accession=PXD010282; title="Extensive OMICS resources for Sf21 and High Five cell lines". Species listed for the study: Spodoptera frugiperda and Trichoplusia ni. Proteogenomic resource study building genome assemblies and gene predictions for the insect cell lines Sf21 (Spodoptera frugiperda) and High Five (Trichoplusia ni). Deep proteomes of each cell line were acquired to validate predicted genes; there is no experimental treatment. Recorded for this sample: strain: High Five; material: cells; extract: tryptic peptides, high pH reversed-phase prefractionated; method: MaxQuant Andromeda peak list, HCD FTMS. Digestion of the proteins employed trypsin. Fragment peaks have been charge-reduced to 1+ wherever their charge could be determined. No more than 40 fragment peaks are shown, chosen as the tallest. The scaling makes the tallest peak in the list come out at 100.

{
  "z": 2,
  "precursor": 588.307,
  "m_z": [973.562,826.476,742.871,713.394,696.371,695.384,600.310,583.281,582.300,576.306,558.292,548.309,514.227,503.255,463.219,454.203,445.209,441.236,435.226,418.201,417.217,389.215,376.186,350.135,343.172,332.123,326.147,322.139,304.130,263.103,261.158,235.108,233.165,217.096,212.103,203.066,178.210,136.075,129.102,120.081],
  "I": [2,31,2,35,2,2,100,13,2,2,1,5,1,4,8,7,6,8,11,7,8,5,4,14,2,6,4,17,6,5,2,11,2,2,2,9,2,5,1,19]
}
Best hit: SN(+0.98)FLLPNNQK (prob. 98%)
Intensity explained: 87%; Bonds covered: 6 of 9; From protein: Dipeptidyl peptidase 3 (LOC113495042, A0A7E5VMK3); Location: 51-60; Neutral mass: 1174.599 Da; Order taken from the database: S1-N2, N8-K10
Assignments:
  600.31 y5
  713.39 y6
  826.48 y7
  120.08 imm. F
  322.14 a3
  350.14 b3
  583.28 y5-NH3
  235.11 int. N(+0.98)F-CO
  435.23 a4
  203.07 b2
  463.22 b4
  454.20 int. PNNQ
  332.12 b3-H2O
  445.21 b4-H2O
  389.22 y3
  263.10 int. N(+0.98)F
  548.31 a5
  503.26 y4
  326.15 int. PNN
  376.19 int. N(+0.98)FL
  696.37 y6-NH3
  576.31 b5
  233.17 int. FL-CO
  212.10 int. PN
  261.16 int. FL
  558.29 b5-H2O
  129.10 y1-H2O